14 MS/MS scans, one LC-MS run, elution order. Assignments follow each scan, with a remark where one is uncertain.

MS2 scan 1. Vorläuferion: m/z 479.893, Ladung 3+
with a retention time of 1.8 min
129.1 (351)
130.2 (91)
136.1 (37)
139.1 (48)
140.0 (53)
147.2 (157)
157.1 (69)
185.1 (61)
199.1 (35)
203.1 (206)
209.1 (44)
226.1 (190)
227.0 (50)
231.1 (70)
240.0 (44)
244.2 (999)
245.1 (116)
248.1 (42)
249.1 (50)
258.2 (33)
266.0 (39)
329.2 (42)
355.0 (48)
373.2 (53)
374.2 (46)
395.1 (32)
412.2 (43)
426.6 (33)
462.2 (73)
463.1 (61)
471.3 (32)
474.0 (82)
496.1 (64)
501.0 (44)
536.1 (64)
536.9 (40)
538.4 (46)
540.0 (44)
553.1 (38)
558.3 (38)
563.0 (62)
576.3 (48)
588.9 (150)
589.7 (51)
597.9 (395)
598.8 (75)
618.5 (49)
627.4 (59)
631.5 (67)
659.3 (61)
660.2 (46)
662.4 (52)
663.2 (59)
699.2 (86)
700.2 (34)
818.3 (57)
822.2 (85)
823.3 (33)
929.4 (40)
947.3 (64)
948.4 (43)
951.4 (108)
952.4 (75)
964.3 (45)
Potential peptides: {"TQ(+0.98)QHYYEKDPK": "95%"}
Modifications: deamidation on Q2
Theoretical neutral mass: 1436.6572 Da
Order not fixed by the main ion series: T1-Q2, Q3-H4, K8-D9
Peak annotations: y1-H2O+ 129.1, imm(Y) 136.1, y1+ 147.2, a2+ 203.1, y2-H2O+ 226.1, b2+ 231.1, y2+ 244.2, p-H2O+++ 474.0, b4+ 496.1, b9-H2O++ 588.9, b9++ 597.9, b5+ 659.3, b6+ 822.2, b6+ 13C 823.3, b7+ 951.4, b7+ 13C 952.4

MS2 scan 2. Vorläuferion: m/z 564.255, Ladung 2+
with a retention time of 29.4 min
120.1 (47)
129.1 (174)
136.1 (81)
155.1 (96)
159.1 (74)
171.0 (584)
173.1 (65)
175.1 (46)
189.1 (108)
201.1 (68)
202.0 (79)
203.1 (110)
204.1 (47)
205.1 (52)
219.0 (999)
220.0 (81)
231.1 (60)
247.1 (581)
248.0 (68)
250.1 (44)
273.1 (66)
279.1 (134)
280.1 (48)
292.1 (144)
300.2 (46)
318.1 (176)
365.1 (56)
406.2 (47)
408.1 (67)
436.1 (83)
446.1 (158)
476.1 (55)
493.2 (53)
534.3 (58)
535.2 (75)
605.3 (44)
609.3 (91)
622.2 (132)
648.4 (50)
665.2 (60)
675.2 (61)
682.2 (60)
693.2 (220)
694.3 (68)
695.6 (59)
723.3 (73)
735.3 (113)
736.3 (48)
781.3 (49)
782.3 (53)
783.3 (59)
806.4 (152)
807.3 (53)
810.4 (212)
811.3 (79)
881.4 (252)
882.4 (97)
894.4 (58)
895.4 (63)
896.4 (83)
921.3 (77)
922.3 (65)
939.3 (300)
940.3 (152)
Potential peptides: {"DMASNYKELG": "99%"}
Modifications: none
Theoretical neutral mass: 1126.4965 Da
Protein: Myoglobin (MB, P02144)
Location: 142-151
Order not fixed by the main ion series: D1-M2, A3-S4, K7-E8, L9-G10
Peak annotations: imm(Y) 136.1, y2-H2O+ 171.0, y2+ 189.1, a2+ 219.0, b2+ 247.1, b3+ or y3+ 318.1, y4+ 446.1, y5+ 609.3, b6-NH3+ 665.2, b6+ 682.2, y6+ 723.3, a7+ 782.3, y7+ or b7+ 810.4, y8+ 881.4, y8+ 13C 882.4, b8-H2O+ 921.3, b8+ 939.3, b8+ 13C 940.3

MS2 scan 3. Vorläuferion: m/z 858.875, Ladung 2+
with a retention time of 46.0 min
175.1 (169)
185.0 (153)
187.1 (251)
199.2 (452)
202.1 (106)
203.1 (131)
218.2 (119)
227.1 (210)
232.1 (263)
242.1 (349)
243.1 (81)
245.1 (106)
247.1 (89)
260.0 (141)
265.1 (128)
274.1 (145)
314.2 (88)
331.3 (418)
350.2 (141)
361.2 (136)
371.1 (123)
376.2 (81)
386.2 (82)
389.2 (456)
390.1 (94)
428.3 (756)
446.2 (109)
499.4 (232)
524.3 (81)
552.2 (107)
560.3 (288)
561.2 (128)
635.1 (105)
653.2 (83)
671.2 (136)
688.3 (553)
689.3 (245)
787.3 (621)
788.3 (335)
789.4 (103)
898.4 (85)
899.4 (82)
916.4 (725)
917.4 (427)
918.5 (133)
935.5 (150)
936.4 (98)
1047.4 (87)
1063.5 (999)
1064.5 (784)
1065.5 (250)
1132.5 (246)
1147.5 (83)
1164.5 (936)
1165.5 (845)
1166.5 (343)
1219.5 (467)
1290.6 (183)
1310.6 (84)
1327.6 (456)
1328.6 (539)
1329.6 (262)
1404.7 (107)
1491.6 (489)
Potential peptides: {"DSGEYTFEVQNDVGR selected as M+1": "80%"}
Peak annotations: y1+ 175.1, b2-H2O+ 185.0, b2+ 203.1, y2+ or a3+ 232.1, b3-H2O+ 242.1, b3+ 260.0, y3-NH3+ 314.2, y3+ 331.3, a4+ 361.2, b4-H2O+ 371.1, b4+ 389.2, b4+ 13C 390.1, y4+ 446.2, b5+ 552.2, y5+ 560.3, y5+ 13C 561.2, b6-H2O+ 635.1, b6+ 653.2, y6-NH3+ 671.2, y6+ 688.3, y6+ 13C 689.3, y7+ 787.3, y7+ 13C 788.3, y8-H2O+ 898.4, y8+ 916.4, y8+ 13C 917.4, y9+ 1063.5, y9+ 13C 1064.5, y10-NH3+ 1147.5, y10+ 1164.5, y10+ 13C 1165.5, y11-NH3+ 1310.6, y11+ 1327.6

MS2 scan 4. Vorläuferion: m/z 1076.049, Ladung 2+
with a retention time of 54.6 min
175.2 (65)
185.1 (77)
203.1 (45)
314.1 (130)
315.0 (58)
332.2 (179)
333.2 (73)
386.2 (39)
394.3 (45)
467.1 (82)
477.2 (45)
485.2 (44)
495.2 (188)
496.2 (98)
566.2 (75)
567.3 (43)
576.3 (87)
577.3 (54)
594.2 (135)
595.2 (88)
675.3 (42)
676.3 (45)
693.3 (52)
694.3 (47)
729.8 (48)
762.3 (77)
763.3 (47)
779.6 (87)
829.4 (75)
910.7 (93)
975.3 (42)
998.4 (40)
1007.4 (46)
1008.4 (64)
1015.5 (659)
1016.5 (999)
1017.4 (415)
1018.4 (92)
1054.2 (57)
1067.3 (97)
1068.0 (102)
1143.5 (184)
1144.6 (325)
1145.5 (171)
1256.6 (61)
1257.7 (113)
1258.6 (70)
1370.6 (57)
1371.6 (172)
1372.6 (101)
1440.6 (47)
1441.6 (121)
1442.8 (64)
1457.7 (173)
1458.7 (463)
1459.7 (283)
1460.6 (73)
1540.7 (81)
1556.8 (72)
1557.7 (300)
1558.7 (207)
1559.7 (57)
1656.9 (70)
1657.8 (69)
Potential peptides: {"TTEYVVSNLKPGVN(+0.98)YYFR": "50%", "TTEYVVSN(+0.98)LKPGVNYYFR": "25%"}
Peak annotations (best match): b2-H2O+ 185.1, b2+ 203.1, b3-H2O+ 314.1, b3+ 332.2, a4+ 467.1, b4-H2O+ 477.2, y3+ 485.2, b4+ 495.2, a5+ 566.2, b5-H2O+ 576.3, b5+ 594.2, b6-H2O+ 675.3, b6-NH3+ 676.3, b6+ 693.3, y12++ 729.8, b7-H2O+ 762.3, y13++ 779.6, y15++ 910.7, y8-H2O+ 998.4, b9+ 1007.4, y8+ 1016.5, y8+ 13C 1017.4, p-H2O++ 1067.3, y9+ 1144.6, y9+ 13C 1145.5, y10+ 1257.7, y10+ 13C 1258.6, b13-H2O+ 1370.6, y11+ 1371.6, y11+ 13C 1372.6, y12-H2O+ 1440.6, y12-NH3+ 1441.6, y12-NH3+ 13C 1442.8, y12+ 1458.7, y12+ 13C 1459.7, y13-NH3+ 1540.7, y13+ 1557.7, y13+ 13C 1558.7, y14+ 1656.9, y14+ 13C 1657.8

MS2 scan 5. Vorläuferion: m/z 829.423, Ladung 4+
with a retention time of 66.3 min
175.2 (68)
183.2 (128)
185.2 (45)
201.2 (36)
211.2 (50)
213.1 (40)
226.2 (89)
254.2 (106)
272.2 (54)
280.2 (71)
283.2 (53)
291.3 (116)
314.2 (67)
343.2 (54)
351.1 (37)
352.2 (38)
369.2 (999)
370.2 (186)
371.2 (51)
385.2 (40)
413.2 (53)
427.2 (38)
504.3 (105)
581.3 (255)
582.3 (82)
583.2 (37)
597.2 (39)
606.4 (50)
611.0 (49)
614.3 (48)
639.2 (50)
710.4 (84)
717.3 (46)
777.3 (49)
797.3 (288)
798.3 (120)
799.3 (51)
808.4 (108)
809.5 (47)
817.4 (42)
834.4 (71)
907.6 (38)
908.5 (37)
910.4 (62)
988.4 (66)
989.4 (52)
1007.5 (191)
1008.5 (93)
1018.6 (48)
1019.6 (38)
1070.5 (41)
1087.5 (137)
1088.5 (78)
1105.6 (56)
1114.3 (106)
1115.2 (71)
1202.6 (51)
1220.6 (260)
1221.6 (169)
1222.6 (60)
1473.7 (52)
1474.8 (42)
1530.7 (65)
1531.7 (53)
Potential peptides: no reliable match

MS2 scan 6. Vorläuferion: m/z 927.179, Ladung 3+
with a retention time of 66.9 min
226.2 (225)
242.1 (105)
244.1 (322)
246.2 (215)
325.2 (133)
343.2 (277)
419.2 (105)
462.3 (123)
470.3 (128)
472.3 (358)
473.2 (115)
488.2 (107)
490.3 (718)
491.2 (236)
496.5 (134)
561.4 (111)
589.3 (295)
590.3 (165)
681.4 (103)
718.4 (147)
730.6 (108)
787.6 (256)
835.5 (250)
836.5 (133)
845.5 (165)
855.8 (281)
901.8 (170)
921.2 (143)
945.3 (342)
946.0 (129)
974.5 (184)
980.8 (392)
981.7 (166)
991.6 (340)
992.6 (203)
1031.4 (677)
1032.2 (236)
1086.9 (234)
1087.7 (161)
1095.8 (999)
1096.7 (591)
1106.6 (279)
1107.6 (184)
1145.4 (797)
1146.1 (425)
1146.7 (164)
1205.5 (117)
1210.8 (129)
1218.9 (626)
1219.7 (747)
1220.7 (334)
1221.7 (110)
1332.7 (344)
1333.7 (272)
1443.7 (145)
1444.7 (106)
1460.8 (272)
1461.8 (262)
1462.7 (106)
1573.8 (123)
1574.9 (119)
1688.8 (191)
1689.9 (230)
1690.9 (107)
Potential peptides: {"VDKFVETASIDIQ(+0.98)IIDRPGPPQIVK": "55%", "VDKFVETASIDIQIIDRPGPPQ(+0.98)IVK": "25%"}
Peak annotations (best match): y4++ 244.1, y2+ 246.2, b3-H2O+ 325.2, b3+ 343.2, a4+ 462.3, y4-NH3+ 470.3, b4-H2O+ 472.3, y13+++ 488.2, b4+ 490.3, b4+ 13C 491.2, y9++ 496.5, a5+ 561.4, b5+ 589.3, y6+ 681.4, b6+ 718.4, y8+ 835.5, y8+ 13C 836.5, y15++ or b23+++ 845.5, y23+++ 855.8, y16++ 901.8, p-H2O+++ 921.2, y17++ 945.3, y9-NH3+ 974.5, y18++ 980.8, y9+ 991.6, y9+ 13C 992.6, y19++ 1031.4, y20++ 1095.8, y10+ 1106.6, y10+ 13C 1107.6, y21++ 1145.4, b11+ 1205.5, y22++ 1218.9, y11+ 1219.7, y11+ 13C 1220.7, y12+ 1332.7, y12+ 13C 1333.7, y15+ 1689.9, y15+ 13C 1690.9

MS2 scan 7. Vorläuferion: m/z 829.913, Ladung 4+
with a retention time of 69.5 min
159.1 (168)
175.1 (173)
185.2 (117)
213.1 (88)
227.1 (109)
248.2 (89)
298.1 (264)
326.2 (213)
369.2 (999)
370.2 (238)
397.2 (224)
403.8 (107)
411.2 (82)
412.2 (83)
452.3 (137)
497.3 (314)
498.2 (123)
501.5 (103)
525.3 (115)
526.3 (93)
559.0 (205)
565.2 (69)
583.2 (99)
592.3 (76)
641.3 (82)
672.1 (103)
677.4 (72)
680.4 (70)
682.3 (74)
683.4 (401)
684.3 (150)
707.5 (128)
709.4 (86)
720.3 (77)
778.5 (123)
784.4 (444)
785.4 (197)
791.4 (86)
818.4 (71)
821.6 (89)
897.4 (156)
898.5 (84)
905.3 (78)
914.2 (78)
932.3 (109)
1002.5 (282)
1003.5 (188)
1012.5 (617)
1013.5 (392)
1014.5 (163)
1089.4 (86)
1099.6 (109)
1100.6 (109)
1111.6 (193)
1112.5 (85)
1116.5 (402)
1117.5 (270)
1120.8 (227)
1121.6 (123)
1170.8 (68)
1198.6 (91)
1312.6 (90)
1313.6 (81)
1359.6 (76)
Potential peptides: {"DPIAKPSPPVNPEAIDTTC(+57.02)NSVDLTWQPPR selected as M+1": "85%"}
Modifications: carbamidomethylation on C19
Theoretical neutral mass: 3314.6241 Da
Protein: Titin (TTN, Q8WZ42)
Location: 18035-18064
Order not fixed by the main ion series: D1-P2, P6-S7, V10-N11, P12-E13, I15-D16, T17-C19
Peak annotations: imm(W) 159.1, y1+ 175.1, a2+ or y3++ 185.2, b2+ 213.1, a3+ 298.1, b3+ 326.2, y3+ 369.2, y3+ 13C 370.2, b4+ 397.2, b8++ 403.8, b9++ 452.3, y4+ 497.3, y4+ 13C 498.2, b5+ 525.3, b11++ 559.0, b13++ 672.1, y5+ 683.4, y5+ 13C 684.3, b14++ 707.5, b7+ 709.4, y6+ 784.4, y6+ 13C 785.4, b16++ 821.6, y7+ 897.4, y7+ 13C 898.5, b10+ or b19++ 1002.5, y8+ 1012.5, y8+ 13C 1013.5, b11-NH3+ 1099.6, y19++ 1100.6, y9+ 1111.6, y9+ 13C 1112.5, b11+ 1116.5, b11+ 13C 1117.5, y10+ 1198.6, y11+ 1312.6, y11+ 13C 1313.6

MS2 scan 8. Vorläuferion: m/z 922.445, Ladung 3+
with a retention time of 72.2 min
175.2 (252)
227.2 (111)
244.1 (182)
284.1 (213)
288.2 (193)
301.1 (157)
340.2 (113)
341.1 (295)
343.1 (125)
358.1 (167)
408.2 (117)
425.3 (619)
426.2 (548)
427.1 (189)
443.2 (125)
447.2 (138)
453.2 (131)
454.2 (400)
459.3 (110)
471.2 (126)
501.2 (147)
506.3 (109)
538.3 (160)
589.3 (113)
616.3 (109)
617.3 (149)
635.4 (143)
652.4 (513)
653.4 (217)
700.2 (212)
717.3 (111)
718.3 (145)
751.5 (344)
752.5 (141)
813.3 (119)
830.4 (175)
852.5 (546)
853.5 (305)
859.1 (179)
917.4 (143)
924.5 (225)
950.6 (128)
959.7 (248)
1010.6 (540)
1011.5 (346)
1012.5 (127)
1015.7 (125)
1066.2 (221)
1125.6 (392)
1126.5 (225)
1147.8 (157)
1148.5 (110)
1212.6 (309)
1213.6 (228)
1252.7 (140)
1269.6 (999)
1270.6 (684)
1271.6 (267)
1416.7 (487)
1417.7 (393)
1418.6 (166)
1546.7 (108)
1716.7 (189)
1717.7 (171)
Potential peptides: {"QDGGLYTLSLGNEFGSDSATVN(+0.98)IHIR": "65%", "QDGGLYTLSLGN(+0.98)EFGSDSATVNIHIR": "5%"}
Peak annotations (best match): y1+ 175.2, b2+ 244.1, b3-NH3+ 284.1, y2+ 288.2, b3+ 301.1, b4-H2O+ 340.2, b4-NH3+ 341.1, b4+ 358.1, y3-NH3+ 408.2, y3+ 425.3, a5+ 443.2, b5-H2O+ 453.2, b5-NH3+ 454.2, b5+ 471.2, y9++ 506.3, y4+ 538.3, b6-H2O+ 616.3, y5-H2O+ 635.4, y5+ 653.4, b7-H2O+ 717.3, b7-NH3+ 718.3, b8-H2O+ 830.4, y7+ 853.5, b9-H2O+ 917.4, y8+ 924.5, y18-H2O++ 950.6, y18++ 959.7, y9+ 1011.5, y9+ 13C 1012.5, y10+ 1126.5, y21++ 1148.5, y11+ 1213.6, y24-H2O++ or y12-H2O+ 1252.7, y12+ 1270.6, y12+ 13C 1271.6, y14+ 1546.7

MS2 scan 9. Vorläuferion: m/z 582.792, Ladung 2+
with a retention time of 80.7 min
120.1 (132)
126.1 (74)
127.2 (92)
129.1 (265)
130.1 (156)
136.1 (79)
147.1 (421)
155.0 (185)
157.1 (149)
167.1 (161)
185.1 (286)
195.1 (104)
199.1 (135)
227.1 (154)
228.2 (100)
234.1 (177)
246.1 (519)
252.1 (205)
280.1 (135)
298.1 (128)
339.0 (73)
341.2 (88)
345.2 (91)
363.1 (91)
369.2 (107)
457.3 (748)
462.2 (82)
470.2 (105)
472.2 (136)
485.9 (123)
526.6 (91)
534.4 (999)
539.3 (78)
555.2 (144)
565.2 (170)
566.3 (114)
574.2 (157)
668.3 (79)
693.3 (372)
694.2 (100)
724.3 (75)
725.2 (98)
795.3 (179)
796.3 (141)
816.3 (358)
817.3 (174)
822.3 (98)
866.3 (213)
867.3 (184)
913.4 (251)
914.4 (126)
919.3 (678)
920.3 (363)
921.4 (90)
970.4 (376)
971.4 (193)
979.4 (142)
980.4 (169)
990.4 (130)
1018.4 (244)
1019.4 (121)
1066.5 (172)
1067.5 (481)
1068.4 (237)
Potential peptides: {"PPGPPSC(+57.02)PEVK": "99%"}
Modifications: carbamidomethylation on C7
Theoretical neutral mass: 1163.5645 Da
Protein: Titin (TTN, Q8WZ42)
Location: 16631-16641
Order not fixed by the main ion series: P5-C7, P8-E9
Peak annotations: y1-H2O+ 129.1, y1+ 147.1, a2+ 167.1, b2+ 195.1, b3-H2O+ 234.1, y2+ 246.1, b3+ 252.1, y8++ 457.3, y4+ 472.2, y9++ 485.9, y10++ 534.4, b7+ 693.3, b7+ 13C 694.2, y7+ 816.3, y7+ 13C 817.3, y8+ 913.4, y8+ 13C 914.4, b9+ 919.3, b9+ 13C 920.3, y9+ 970.4, y9+ 13C 971.4, a10+ 990.4, b10+ 1018.4, b10+ 13C 1019.4, y10+ 1067.5, y10+ 13C 1068.4

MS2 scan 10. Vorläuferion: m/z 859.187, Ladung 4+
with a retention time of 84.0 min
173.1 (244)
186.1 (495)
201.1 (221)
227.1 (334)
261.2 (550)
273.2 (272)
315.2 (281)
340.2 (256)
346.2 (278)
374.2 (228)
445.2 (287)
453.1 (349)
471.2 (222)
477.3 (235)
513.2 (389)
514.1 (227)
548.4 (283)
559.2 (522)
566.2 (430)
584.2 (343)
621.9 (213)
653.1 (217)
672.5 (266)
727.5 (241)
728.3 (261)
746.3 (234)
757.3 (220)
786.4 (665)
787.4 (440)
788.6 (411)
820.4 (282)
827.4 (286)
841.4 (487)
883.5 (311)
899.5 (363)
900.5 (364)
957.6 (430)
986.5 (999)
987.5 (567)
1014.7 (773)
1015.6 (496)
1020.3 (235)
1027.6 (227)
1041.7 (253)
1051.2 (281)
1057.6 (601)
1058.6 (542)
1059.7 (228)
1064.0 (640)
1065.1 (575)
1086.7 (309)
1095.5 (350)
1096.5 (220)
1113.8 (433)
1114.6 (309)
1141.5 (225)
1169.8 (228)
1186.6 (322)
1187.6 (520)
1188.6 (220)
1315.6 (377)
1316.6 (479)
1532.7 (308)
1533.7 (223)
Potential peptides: {"AENPLGAASAAAALVVDSDAADTASRPGTSTAALLAH": "90%"}
Modifications: none
Theoretical neutral mass: 3432.7121 Da
Protein: Obscurin (OBSCN, Q5VST9)
Location: 186-222
Order not fixed by the main ion series: A1-E2, P4-A7, A8-A11, D17-A20, A21-D22, A24-P27, G28-A33, A36-H37
Peak annotations: a2+ 173.1, b2+ 201.1, y2+ 227.1, b3+ 315.2, y3+ 340.2, y4+ 453.1, y10++ 471.2, b11++ 477.3, b13++ 548.4, b7+ 653.1, y15++ 727.5, y17++ 820.4, y21++ 1014.7, b23++ 1041.7, y22++ 1064.0, b13+ 1095.5, b13+ 13C 1096.5, y23++ 1113.8

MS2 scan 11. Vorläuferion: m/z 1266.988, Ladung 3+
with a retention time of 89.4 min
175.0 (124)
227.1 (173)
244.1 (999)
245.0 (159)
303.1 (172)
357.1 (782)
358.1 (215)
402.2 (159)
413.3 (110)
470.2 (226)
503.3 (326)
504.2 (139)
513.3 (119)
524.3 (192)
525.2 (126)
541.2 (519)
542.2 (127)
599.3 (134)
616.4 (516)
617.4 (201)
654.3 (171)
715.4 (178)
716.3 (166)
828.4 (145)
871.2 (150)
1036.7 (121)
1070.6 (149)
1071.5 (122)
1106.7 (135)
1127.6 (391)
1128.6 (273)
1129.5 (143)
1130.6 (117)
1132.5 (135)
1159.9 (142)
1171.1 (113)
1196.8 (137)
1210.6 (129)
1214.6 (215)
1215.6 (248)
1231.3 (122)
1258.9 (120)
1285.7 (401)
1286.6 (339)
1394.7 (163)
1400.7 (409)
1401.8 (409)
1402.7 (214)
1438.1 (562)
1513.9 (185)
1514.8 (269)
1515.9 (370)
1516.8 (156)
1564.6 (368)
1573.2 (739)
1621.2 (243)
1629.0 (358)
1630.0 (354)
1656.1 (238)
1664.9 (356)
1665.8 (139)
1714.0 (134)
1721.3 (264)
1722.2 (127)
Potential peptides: {"DQLLAINGVSC(+57.02)TN(+0.98)LSHASAMSLIDASGNQLVLTVQR selected as M+1": "50%", "DQLLAINGVSC(+57.02)TNLSHASAMSLIDASGNQLVLTVQR selected as M+2": "20%", "DQLLAIN(+0.98)GVSC(+57.02)TNLSHASAMSLIDASGNQLVLTVQR selected as M+1": "10%", "DQLLAINGVSC(+57.02)TNLSHASAMSLIDASGN(+0.98)QLVLTVQR selected as M+1": "5%"}
Protein: Synaptopodin 2-like protein (SYNPO2L, Q9H987)
Location: 51-86
Peak annotations (best match): y1+ 175.0, b2+ 244.1, y2+ 303.1, b3+ 357.1, b3+ 13C 358.1, y3+ 402.2, b8++ 413.3, b4+ 470.2, y4+ 503.3, y4+ 13C 504.2, b5-NH3+ 524.3, b5+ 541.2, b5+ 13C 542.2, y5-NH3+ 599.3, y5+ 616.4, y5+ 13C 617.4, b6+ 654.3, y6+ 715.4, y7+ 828.4, y9+ 1070.6, y9+ 13C 1071.5, y10+ 1127.6, y10+ 13C 1128.6, y11+ 1214.6, y12+ 1285.7, y12+ 13C 1286.6, y26++ 1394.7, y13+ 1400.7, y13+ 13C 1401.8, y27++ 1438.1, y29++ 1515.9, y30++ 1573.2, y31++ 1629.0, y32++ 1664.9, y16+ 1714.0, y33++ 1721.3

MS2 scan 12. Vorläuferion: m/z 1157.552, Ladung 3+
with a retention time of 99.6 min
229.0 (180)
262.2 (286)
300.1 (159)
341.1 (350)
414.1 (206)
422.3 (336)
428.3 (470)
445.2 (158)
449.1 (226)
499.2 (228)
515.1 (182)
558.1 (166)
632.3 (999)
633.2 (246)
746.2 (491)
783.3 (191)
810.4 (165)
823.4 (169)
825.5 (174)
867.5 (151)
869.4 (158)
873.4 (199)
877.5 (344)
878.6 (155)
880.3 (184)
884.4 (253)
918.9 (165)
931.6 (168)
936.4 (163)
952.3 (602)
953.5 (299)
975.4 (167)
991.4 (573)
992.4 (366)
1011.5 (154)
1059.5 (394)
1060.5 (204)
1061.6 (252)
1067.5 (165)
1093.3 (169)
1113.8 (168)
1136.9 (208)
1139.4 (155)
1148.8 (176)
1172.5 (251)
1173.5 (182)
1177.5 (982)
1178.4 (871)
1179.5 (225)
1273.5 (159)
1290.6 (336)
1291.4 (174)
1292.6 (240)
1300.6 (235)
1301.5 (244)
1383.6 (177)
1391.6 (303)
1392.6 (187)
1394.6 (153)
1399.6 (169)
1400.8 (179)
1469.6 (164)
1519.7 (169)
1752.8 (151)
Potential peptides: {"YLHLSTASGELQVDASFMQTLWNMNPIC(+57.02)SR selected as M+1": "98%"}
Modifications: carbamidomethylation on C28
Theoretical neutral mass: 3468.6265 Da
Protein: Ryanodine receptor 1 (RYR1, P21817)
Location: 178-207
Order not fixed by the main ion series: Y1-H3, L4-S8, G9-E10, D14-M18, P26-I27, S29-R30
Peak annotations: y2+ 262.2, b3+ 414.1, y3+ 422.3, y5+ 632.3, y5+ 13C 633.2, y6+ 746.2, b8+ 873.4, y7+ 877.5, y7+ 13C 878.6, y8+ 991.4, y8+ 13C 992.4, b10+ 1059.5, b10+ 13C 1060.5, b11+ 1172.5, b11+ 13C 1173.5, y9+ 1177.5, y9+ 13C 1178.4, y10-NH3+ 1273.5, y10+ 1290.6, y10+ 13C 1291.4, b12+ 1300.6, y11+ 1391.6, y11+ 13C 1392.6, b13+ 1399.6, y12+ 1519.7

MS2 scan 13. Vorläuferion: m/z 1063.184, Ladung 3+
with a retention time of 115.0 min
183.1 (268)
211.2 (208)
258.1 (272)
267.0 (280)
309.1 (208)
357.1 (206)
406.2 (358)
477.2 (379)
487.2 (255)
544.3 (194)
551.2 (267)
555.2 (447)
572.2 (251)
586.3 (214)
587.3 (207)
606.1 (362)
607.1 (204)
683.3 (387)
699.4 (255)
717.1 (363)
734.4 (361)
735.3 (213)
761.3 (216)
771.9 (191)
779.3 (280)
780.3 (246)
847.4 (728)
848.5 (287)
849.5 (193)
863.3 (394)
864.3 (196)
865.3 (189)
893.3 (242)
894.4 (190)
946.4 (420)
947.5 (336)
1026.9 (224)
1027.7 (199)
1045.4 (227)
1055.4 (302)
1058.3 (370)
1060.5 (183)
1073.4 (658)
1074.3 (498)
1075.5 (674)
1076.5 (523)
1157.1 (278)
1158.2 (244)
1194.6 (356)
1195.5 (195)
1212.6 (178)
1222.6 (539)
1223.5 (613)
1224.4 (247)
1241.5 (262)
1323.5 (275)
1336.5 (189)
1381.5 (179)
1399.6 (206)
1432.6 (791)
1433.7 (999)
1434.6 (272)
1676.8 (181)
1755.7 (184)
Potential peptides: {"MYPTD(-18.01)DSAPLPAGTLDQPLFEVIQEAMQK": "20%", "MYPT(-18.01)DDSAPLPAGTLDQPLFEVIQEAMQK": "10%", "MYPTDD(-18.01)SAPLPAGTLDQPLFEVIQEAMQK": "5%"}
Peak annotations (best match): y2-NH3+ 258.1, a2+ 267.0, y3+ 406.2, y4+ 477.2, b5-H2O+ 572.2, y5+ 606.1, y12++ 717.1, y6+ 734.4, y6+ 13C 735.3, y7+ 847.4, y7+ 13C 848.5, b8+ 863.3, b8+ 13C 864.3, y8+ 946.4, a10+ 1045.4, b10-H2O+ 1055.4, y19++ 1058.3, b10+ 1073.4, b10+ 13C 1074.3, y9+ 1075.5, y9+ 13C 1076.5, y10+ 1222.6, b12-H2O+ 1223.5, b12-H2O+ 13C 1224.4, b12+ 1241.5, b14-H2O+ 1381.5, b14+ 1399.6, y12+ 1432.6, b17+ 1755.7

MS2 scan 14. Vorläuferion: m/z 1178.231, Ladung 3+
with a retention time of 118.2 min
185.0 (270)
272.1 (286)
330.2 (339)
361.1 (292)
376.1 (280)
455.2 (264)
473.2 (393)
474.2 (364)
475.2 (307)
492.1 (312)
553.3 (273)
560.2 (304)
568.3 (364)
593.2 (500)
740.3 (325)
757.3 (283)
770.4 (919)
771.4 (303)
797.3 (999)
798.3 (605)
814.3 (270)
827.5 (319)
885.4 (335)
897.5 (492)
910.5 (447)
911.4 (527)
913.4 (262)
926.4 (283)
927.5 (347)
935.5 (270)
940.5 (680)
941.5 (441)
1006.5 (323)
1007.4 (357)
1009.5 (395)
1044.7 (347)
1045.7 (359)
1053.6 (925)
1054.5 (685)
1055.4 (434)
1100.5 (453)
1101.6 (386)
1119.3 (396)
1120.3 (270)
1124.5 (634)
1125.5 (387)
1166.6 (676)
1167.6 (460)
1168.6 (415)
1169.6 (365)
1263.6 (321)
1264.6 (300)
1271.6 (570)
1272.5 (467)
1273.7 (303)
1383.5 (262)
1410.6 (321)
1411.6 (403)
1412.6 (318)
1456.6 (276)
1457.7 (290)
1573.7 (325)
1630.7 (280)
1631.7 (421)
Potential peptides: {"FDTEEEAIAIANAADVGLAGYFYSQDPAQIWR selected as M+1": "90%"}
Modifications: none
Theoretical neutral mass: 3530.6630 Da
Protein: Succinate-semialdehyde dehydrogenase, mitochondrial (ALDH5A1, P51649)
Location: 449-480
Order not fixed by the main ion series: F1-E6, A7-I8, I10-A19, S24-Q25, P27-I30, W31-R32
Peak annotations: y2+ 361.1, b6++ 376.1, y6+ 770.4, y6+ 13C 771.4, y7+ 885.4, b8+ 935.5, b9+ 1006.5, y9+ 1100.5, y9+ 13C 1101.6, y10+ 1263.6, y10+ 13C 1264.6, y11+ 1410.6, b28-H2O++ 1456.6, y12+ 1573.7, y13+ 1630.7

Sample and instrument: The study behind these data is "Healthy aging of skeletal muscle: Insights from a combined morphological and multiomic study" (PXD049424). The sample was prepared from Homo sapiens. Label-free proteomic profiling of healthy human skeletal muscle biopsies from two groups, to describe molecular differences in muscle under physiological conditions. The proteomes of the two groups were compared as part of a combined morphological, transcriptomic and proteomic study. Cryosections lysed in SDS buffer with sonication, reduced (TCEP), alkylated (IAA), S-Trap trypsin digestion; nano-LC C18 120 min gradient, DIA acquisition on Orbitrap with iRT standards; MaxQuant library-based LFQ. Sample conditions: material: skeletal muscle biopsy; clinical group: healthy (no neuromuscular disorder); extract: whole tissue protein lysate, tryptic digest. The protein sample was treated with trypsin for digestion. Data were collected with HCD fragmentation on Orbitrap Fusion Lumos. The fragment scans are low resolution (about ±0.5 m/z).